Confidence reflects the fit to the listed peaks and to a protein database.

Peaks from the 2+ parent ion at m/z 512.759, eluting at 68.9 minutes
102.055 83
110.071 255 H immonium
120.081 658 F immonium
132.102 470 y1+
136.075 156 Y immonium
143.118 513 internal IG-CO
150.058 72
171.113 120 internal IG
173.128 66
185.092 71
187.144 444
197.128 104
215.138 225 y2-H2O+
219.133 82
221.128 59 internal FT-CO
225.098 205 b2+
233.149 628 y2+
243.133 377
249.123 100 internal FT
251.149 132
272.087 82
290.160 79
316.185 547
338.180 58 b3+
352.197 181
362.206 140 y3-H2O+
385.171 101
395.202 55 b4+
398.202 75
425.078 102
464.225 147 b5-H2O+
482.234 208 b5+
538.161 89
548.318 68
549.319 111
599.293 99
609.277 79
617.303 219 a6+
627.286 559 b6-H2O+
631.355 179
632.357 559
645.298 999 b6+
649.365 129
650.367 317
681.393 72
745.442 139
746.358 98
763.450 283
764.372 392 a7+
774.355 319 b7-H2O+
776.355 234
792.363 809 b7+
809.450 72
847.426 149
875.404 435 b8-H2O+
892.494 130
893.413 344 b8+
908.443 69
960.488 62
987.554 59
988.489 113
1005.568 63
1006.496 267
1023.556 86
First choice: HSIGSYFTL - confident
Chemical formula: C48H69N11O14
Monoisotopic mass: 1023.5025 Da
Explained intensity: 57%
Cleavages seen: 7 of 8
Observed mass: 1023.503 Da
Stretches of unproven order: H1-S2

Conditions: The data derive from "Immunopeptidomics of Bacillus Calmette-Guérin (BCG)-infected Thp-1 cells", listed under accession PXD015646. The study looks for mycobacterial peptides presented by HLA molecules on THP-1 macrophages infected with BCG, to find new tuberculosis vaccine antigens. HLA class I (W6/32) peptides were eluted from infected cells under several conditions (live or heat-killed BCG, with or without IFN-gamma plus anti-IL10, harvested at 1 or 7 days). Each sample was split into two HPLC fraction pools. Sample details: organism: Homo sapiens infected with Mycobacterium bovis BCG; strain: THP-1; material: macrophage-like cells (PMA-differentiated); treatment: infection with BCG-GFP; extract: HLA class I-bound peptides (W6/32 immunoprecipitation); fraction: pooled odd HPLC fractions. Which protease was used? None; the peptides were measured undigested. Measurements were performed with Orbitrap Fusion Lumos as the instrument.